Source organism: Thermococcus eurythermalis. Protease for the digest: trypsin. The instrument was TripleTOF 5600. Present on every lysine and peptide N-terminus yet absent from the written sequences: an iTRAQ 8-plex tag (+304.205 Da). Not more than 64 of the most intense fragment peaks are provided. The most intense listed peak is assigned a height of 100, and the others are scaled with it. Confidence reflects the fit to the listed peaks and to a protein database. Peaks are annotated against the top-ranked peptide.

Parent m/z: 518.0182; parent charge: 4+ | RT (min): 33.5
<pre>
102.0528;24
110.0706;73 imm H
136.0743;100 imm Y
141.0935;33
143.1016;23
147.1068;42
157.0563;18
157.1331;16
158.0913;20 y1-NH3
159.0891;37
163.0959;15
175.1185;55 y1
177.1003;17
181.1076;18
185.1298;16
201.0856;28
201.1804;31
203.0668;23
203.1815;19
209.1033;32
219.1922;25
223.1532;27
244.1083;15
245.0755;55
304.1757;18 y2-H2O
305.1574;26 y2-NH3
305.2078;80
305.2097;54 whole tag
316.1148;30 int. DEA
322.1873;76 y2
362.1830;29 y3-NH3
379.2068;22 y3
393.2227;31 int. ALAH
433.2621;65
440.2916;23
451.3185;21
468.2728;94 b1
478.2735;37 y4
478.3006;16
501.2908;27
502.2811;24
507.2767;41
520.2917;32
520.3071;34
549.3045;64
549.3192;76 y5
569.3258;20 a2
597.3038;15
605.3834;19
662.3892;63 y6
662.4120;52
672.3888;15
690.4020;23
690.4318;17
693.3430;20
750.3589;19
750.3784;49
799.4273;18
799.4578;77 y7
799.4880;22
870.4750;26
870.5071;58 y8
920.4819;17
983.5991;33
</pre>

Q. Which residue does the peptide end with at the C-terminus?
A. R (arginine).

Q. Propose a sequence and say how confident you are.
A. YESSDEALAHLAVGFR [0.99]

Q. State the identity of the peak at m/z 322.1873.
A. The peak at m/z 322.1873 is y2: the last 2 residues (FR), charge 1+.

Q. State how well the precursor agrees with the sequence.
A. m/z calculated: 518.0206. Resulting error: -4.6 ppm.

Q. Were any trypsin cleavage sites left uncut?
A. None.

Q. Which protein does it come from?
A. phosphopyruvate hydratase (TEU_05310, A0A097QTL1), residues 291 to 306.